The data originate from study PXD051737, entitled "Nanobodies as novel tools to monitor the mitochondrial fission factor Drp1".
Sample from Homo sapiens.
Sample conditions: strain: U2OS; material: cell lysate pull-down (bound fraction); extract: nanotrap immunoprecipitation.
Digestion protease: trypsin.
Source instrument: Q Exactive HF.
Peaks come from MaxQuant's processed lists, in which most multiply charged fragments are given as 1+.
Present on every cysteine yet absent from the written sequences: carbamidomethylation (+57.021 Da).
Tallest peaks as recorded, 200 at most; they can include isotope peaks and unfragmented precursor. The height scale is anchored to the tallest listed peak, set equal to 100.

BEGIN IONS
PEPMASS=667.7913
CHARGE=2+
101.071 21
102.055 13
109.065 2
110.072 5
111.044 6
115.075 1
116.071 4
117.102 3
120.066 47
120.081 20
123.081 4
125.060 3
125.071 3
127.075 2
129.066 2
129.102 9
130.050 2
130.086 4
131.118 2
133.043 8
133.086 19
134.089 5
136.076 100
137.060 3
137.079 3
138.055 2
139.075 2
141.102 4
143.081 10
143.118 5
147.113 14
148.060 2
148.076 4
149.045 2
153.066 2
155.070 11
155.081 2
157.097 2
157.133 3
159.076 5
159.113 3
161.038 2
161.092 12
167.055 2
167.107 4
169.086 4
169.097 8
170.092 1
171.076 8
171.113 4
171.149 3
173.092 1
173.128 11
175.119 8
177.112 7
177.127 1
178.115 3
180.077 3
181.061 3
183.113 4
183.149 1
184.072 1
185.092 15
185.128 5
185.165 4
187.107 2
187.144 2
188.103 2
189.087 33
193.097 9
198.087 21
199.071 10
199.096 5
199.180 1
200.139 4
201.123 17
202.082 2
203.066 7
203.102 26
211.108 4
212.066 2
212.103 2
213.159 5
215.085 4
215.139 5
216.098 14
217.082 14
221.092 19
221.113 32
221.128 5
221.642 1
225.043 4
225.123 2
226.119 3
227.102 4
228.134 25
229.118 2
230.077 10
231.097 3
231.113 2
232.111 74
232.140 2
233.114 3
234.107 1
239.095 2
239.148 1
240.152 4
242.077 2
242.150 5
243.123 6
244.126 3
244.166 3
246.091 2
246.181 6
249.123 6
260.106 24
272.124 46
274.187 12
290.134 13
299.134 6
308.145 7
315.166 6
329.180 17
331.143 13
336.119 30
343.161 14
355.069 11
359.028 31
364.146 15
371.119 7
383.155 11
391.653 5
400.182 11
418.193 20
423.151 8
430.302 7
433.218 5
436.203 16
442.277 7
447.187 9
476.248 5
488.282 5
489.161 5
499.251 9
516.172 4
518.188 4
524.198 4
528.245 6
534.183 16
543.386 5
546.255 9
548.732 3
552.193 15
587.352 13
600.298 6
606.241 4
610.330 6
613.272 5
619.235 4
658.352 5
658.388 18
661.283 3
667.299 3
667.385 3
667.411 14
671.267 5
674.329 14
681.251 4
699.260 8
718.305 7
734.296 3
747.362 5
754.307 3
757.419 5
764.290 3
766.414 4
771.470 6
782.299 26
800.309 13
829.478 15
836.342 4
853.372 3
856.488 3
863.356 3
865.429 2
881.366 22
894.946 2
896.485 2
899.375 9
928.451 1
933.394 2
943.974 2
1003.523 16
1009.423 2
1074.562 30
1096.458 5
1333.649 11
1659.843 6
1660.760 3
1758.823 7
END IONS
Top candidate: YGDSEFTVQSTT
Reliability: 99%
Modifications: none
Chemical formula: C57H83N13O24
Calculated monoisotopic mass: 1333.5674 Da
Error: +0.5 ppm
Cleavages seen: 10 of 11
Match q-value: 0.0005
From protein: Heterogeneous nuclear ribonucleoprotein F (HNRNPF, P52597)
Location: 276-287
Species: Homo sapiens
Measured neutral mass: 1333.568 Da
Order not shown by the fragments: Y1-G2
What each peak is: 120.066 y1, 221.113 y2, 308.145 y3, 436.203 y4, 221.092 b2, 336.119 b3, 423.151 b4, 552.193 b5, 699.260 b6, 800.309 b7, 899.375 b8, 102.055 y1-18, 203.102 y2-18, 290.134 y3-18, 418.193 y4-18, 534.183 b5-18, 681.251 b6-18, 782.299 b7-18, 881.366 b8-18, 1009.423 b9-18, 1096.458 b10-18, 193.097 a2, 524.198 a5, 671.267 a6, 315.166 internal VQS, 329.180 internal TVQ, 476.248 internal FTVQ, 101.071 immonium Q, 120.081 immonium F, 136.076 immonium Y, 137.079 immonium Y iso1